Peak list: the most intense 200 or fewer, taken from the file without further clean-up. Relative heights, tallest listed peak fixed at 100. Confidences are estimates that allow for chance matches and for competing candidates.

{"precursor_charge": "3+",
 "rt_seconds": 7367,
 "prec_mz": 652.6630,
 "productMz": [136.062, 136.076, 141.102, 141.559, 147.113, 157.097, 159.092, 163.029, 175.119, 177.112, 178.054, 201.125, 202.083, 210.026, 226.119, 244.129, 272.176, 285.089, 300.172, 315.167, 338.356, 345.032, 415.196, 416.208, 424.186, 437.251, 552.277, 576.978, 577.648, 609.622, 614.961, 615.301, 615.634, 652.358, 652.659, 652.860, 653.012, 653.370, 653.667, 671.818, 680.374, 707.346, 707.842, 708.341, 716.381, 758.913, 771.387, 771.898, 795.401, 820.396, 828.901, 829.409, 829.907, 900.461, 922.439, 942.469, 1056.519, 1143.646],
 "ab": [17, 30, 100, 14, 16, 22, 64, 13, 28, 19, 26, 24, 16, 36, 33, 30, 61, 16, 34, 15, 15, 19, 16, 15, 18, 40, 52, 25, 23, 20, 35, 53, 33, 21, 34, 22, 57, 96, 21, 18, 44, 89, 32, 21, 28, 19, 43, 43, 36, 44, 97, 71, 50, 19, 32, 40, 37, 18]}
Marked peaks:
- immonium Y, 136.08
- immonium W, 159.09
- y1+, 175.12
- internal DK, 244.13
- a2+, 272.18
- b2+, 300.17
- internal DKA, 315.17
- b3+, 415.20
- y3+, 437.25
- y4+, 552.28
- y15+++, 614.96
- y15+++ isotope, 615.30
- y15+++ 2nd isotope, 615.63
- precursor+++, 652.66
- y11++, 671.82
- y5+, 680.37
- y12++, 707.35
- y12++ isotope, 707.84
- y12++ 2nd isotope, 708.34
- y13++, 771.39
- y6+, 795.40
- y14-NH3++, 820.40
- y14++, 828.90
- y14++ isotope, 829.41
- y14++ 2nd isotope, 829.91
- b8+, 900.46
- y7+, 942.47
- y8+, 1056.52
Proposed peptide: IWDKATNANFDKDVYR (90%)
Mods: none; Formula: C88H130N24O27; Calculated mass: 1954.9537 Da; Precursor error: +6.9 ppm; Explained intensity: 58%; Protein: Phosphoribosylaminoimidazole-succinocarboxamide synthase (purC, P65891); Protein positions: 198-213

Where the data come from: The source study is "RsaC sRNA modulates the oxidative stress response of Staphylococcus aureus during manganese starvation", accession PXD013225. The biological source of the sample is Staphylococcus aureus. Sample details: material: cytoplasmic proteins; method: label-free nanoLC-MS/MS. Enzyme: trypsin.